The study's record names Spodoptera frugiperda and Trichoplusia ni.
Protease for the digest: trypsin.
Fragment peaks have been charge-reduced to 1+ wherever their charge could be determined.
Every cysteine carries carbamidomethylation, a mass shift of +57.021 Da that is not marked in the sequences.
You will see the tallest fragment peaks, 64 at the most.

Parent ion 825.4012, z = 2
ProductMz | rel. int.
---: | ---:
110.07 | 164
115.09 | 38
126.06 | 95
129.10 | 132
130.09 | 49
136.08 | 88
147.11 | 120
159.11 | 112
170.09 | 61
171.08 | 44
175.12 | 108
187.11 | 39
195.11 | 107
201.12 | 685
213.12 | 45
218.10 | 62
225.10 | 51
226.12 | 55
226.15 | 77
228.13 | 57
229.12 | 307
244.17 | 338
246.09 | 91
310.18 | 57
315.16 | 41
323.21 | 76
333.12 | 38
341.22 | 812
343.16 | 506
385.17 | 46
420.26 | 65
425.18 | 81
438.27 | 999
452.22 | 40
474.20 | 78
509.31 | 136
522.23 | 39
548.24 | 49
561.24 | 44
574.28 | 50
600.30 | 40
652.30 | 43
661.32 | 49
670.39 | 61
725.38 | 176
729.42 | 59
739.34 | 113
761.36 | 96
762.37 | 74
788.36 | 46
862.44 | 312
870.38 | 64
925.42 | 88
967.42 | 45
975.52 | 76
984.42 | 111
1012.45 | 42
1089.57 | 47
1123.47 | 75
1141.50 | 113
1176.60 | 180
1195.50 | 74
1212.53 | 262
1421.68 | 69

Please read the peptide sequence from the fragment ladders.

The precursor sits at m/z 825.4012 with charge 2+, so the neutral mass is 1648.788 Da.

y series, read from the C-terminus, starting from water plus a proton (19.018):
y1 147.11: +128.09 = K
y2 244.17: +97.06 = P
y3 341.22: +97.05 = P
y4 438.27: +97.05 = P
y5 509.31: +71.04 = A
y7 725.38: +216.07 = a mass that would fit D + T, or E + S
y8 862.44: +137.06 = H
y9 975.52: +113.08 = L/I
y10 1089.57: +114.05 = N
y11 1176.60: +87.03 = S
y13 1421.68: +245.08 = a mass that would fit M + N
What is left from the last y ion to MH+: 228.12 = a mass that would fit D + L/I, or E + V

b series (read from the N-terminus; start 1.007, a proton):
b2 229.12: +228.11 = a mass that would fit D + L/I, or E + V, or M + P
b3 343.16: +114.04 = N
b4 474.20: +131.04 = M
b5 561.24: +87.04 = S
b7 788.36: +227.12 = a mass that would fit A + R, or L/I + N, or Q + V
b8 925.42: +137.06 = H
b9 1012.45: +87.03 = S
b10 1141.50: +129.05 = E
b11 1212.53: +71.03 = A

So far the sequence reads [228.11]NMSNLHSEAPPPK, with masses in place of the unread parts. Read L as L or I.

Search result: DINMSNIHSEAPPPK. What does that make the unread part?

228.11: DI, 228.111 by calculation
Its calculated mass is 1648.788 Da, and the precursor gives 1648.788.

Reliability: confident
Ions assigned: 438.27: y4, 341.22: y3, 201.12: a2, 343.16: b3, 244.17: y2, 862.44: y8, 229.12: b2, 1212.53: b11, 1176.60: y11, 725.38: y7, 110.07: immonium H, 509.31: y5, 129.10: y1-H2O, 147.11: y1, 1141.50: b10, 195.11: internal-PP, 246.09: internal-NM, 925.42: b8, 425.18: internal-HSEA, 474.20: b4, 226.15: y2-H2O, 975.52: y9, 323.21: y3-H2O, 1123.47: b10-H2O, 1195.50: b11-NH3, 1421.68: y13, 420.26: y4-H2O, 218.10: internal-NM-CO, 228.13: internal-IN, 225.10: internal-HS, 130.09: y1-NH3, 1089.57: y10, 788.36: b7, 385.17: internal-SEAP, 561.24: b5, 1012.45: b9, 315.16: a3, 452.22: internal-SNIH, 333.12: internal-NMS